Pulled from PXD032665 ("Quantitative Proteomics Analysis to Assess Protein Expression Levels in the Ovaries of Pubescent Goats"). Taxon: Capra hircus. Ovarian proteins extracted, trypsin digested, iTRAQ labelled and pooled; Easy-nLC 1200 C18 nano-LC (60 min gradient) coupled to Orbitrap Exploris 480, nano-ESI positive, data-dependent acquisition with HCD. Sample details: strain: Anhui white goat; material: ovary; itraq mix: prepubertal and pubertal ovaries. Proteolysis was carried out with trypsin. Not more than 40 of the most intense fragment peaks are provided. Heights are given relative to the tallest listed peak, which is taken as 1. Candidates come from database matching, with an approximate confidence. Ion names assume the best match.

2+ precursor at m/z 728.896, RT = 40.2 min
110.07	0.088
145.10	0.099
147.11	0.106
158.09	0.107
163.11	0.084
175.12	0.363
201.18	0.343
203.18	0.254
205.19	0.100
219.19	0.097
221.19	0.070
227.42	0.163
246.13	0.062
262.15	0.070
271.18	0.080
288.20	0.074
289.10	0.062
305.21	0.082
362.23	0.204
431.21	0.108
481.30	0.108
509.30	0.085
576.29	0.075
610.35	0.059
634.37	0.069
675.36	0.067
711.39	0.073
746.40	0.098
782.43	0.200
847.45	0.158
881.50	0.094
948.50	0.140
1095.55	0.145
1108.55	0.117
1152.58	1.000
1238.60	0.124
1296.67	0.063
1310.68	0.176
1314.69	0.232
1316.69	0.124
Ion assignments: 1152.58 [b8-NH3] | 175.12 [y1] | 362.23 [b1] | 782.43 [b5] | 847.45 [y7] | 1095.55 [y9] | 948.50 [y8] | 481.30 [a2] | 431.21 [y3-NH3] | 158.09 [y1-NH3] | 746.40 [y6] | 881.50 [b6] | 509.30 [b2] | 271.18 [y2-NH3] | 576.29 [y4] | 288.20 [y2] | 711.39 [b4] | 675.36 [y5] | 289.10 [int QC[Carbamidomethyl]] | 610.35 [b3]
First choice: [iTRAQ8plex]-GFTTAVQC[Carbamidomethyl]LR
Match confidence: 99%
Modifications: an iTRAQ 8-plex tag on the N-terminus and carbamidomethylation on C8
Molecular formula: C56[13C]7H105N18[15N]O18S
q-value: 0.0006
Measured neutral mass: 1455.777 Da